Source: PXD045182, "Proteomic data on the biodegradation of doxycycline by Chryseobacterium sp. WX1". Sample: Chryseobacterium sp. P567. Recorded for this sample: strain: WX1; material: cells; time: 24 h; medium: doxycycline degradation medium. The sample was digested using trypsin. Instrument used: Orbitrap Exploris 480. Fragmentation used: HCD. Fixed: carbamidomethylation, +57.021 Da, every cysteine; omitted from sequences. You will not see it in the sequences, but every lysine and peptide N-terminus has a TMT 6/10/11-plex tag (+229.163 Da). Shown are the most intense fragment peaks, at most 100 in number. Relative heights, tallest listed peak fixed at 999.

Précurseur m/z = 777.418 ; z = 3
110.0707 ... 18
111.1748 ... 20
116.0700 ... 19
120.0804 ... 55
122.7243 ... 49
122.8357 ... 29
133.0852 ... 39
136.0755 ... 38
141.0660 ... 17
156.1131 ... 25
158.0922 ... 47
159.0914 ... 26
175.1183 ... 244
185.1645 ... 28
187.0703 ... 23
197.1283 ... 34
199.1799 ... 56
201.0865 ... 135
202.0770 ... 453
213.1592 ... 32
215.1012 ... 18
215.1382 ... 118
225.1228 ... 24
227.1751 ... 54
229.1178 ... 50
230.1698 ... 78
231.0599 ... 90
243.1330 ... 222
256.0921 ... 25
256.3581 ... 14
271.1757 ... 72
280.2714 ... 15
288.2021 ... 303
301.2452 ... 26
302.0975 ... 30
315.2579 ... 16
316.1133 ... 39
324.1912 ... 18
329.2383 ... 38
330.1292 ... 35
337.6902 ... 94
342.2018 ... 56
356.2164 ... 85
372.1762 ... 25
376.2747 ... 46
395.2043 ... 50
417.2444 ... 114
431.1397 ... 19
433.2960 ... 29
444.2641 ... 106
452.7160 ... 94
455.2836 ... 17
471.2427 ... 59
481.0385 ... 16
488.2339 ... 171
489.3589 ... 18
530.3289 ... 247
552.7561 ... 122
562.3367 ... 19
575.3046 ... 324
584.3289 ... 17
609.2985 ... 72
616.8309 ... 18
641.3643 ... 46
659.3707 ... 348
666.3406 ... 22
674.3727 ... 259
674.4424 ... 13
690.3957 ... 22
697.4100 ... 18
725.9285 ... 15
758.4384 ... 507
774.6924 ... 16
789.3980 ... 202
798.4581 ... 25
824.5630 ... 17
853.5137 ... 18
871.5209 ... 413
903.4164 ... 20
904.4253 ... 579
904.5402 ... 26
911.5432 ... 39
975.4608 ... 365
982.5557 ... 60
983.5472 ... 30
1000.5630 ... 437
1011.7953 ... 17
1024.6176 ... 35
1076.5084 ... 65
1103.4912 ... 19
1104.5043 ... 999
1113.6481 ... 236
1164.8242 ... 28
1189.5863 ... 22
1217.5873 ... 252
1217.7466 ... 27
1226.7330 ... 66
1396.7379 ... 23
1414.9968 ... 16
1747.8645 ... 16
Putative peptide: VDMVDDAELLELVELELR
How sure: confident
Close rivals: none
Formula: C99[13C]4H173N22[15N]O35S | Share of listed intensity explained: 79% | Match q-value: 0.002 | Protein: Elongation factor Tu (tuf, A0A0N0ZV85) | Neutral mass: 2329.232 Da | Residues the ladder does not order: none
Matched peaks: 175.1183 y1 | 288.2021 y2 | 417.2444 y3 | 530.3289 y4 | 659.3707 y5 | 758.4384 y6 | 871.5209 y7 | 1000.5630 y8 | 1113.6481 y9 | 1226.7330 y10 | 329.2383 b1 | 444.2641 b2 | 575.3046 b3 | 674.3727 b4 | 789.3980 b5 | 904.4253 b6 | 975.4608 b7 | 1104.5043 b8 | 1217.5873 b9 | 158.0922 y1-NH3 | 271.1757 y2-NH3 | 641.3643 y5-H2O | 853.5137 y7-H2O | 982.5557 y8-H2O | 301.2452 a1 | 1076.5084 a8 | 1189.5863 a9 | 185.1645 LV-CO internal | 187.0703 DA internal | 199.1799 LL-CO internal | 201.0865 AE internal | 213.1592 LV internal | 215.1012 VD internal | 215.1382 EL-CO internal | 225.1228 EL-H2O internal | 227.1751 LL internal | 229.1178 VE internal | 231.0599 DD internal | 243.1330 EL internal | 302.0975 DDA internal | 316.1133 DAE internal | 324.1912 ELV-H2O internal | 330.1292 VDD internal | 342.2018 ELV internal | 356.2164 ELL internal | 372.1762 ELE internal | 431.1397 DDAE internal | 455.2836 LELV internal | 471.2427 ELVE internal | 230.1698 intact tag